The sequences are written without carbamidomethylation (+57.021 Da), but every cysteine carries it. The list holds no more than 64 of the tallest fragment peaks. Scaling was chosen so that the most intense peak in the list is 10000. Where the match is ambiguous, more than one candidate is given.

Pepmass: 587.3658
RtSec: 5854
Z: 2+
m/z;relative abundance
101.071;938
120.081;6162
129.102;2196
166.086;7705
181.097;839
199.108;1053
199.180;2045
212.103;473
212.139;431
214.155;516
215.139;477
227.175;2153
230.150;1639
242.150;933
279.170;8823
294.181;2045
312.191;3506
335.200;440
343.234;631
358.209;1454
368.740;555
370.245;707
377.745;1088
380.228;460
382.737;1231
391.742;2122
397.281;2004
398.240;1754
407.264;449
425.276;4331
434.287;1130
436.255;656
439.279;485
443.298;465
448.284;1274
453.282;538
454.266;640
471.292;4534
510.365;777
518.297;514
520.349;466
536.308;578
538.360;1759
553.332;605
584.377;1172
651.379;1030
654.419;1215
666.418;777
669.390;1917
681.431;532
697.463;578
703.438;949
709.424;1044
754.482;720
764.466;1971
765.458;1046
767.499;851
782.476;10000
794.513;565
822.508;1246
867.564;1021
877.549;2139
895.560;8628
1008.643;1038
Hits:
1. TKQLPTLILF (confidence 0.99)
Precursor mass error: +0.1 ppm | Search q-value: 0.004 | Protein match: Thioredoxin-related transmembrane protein 2 (TMX2, Q9Y320) | Protein's organism: Homo sapiens | Order not fixed by the main ion series: T1-K2, P5-T6
Peak annotations: 101.071 Q immonium; 120.081 F immonium; 166.086 y1; 181.097 int PT-H2O; 199.108 int PT; 199.180 int LI-CO; 212.139 b2-H2O; 214.155 int QL-CO; 215.139 int TL; 227.175 int LI; 230.150 b2; 242.150 int QL; 279.170 y2; 294.181 int LPT-H2O; 312.191 int LPT; 335.200 b6^2; 358.209 b3; 370.245 int KQL; 382.737 b7-H2O^2; 391.742 b7^2; 425.276 int LPTL; 439.279 b8-H2O^2; 443.298 a4; 448.284 b8^2; 453.282 b4-H2O; 454.266 b4-NH3; 471.292 b4; 538.360 int PTLIL; 651.379 b6-H2O; 669.390 b6; 703.438 y6; 754.482 a7; 764.466 b7-H2O; 782.476 b7; 867.564 a8; 877.549 b8-H2O; 895.560 b8; 1008.643 b9

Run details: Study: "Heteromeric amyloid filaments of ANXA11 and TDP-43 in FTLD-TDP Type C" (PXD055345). The sample comes from Homo sapiens. Sample conditions: material: prefrontal cortex, sarkosyl-insoluble filament extract; clinical group: FTLD-TDP type C; extract: sarkosyl-insoluble, chymotrypsin digest; fraction: 3. Proteins were subjected to digestion with chymotrypsin. Instrument: Q Exactive Plus (fragmentation by HCD).